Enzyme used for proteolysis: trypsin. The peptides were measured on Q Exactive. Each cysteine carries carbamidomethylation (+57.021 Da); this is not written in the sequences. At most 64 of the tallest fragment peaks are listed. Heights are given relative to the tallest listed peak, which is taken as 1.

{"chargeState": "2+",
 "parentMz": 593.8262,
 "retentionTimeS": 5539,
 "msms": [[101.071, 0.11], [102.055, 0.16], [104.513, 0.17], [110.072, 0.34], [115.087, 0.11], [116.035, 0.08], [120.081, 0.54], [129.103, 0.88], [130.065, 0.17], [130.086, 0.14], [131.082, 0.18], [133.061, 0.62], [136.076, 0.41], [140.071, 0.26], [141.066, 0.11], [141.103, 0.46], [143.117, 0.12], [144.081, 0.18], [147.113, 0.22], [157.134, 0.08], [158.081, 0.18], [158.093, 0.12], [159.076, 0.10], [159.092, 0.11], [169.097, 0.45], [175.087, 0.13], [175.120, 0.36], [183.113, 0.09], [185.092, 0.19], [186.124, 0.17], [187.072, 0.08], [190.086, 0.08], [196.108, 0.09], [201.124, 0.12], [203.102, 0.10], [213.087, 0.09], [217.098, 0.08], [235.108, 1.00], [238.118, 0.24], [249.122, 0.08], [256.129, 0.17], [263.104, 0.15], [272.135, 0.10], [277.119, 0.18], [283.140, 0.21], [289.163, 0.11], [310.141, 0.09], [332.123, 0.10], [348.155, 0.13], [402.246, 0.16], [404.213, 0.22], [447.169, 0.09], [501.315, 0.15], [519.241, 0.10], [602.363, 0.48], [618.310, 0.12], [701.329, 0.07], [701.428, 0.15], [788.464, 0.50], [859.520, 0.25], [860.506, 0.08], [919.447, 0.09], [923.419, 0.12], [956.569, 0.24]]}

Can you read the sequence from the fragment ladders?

For precursor m/z 593.8262 and charge 2+: neutral mass 1185.638 Da.

y ions: C-terminus first, starting mass water plus a proton (19.018):
y1 175.120: +156.102 = R
y2 289.163: +114.043 = N
y3 402.246: +113.083 = L/I
y4 501.315: +99.069 = V
y5 602.363: +101.048 = T
y6 701.428: +99.065 = V
y7 788.464: +87.036 = S
From the final y ion to the whole peptide (MH+): 398.18 = a gap (residues unknown)

That gives <gap 398.18>SVTVLNR; these steps do not settle the rest. L stands for leucine or isoleucine, which have the same mass.

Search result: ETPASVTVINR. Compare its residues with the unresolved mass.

ETPA weighs 398.180, for the gap of 398.18.
Total: 1185.635 Da calculated, 1185.638 Da from the precursor.

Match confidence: 99%
Fragment matches:
- a1, 102.055
- y1-17, 158.093
- y1, 175.120
- a2, 203.102
- b2-18, 213.087
- int. PAS-18, 238.118
- int. PAS, 256.129
- y2-17, 272.135
- y2, 289.163
- b3-18, 310.141
- y3, 402.246
- y4, 501.315
- y5, 602.363
- y6, 701.428
- y7, 788.464
Likely also present: DFSAM(ox)VDAGEK (2+), giving y1 147.113, b2 263.104, y4 404.213, y5 519.241, y6 618.310, y9 923.419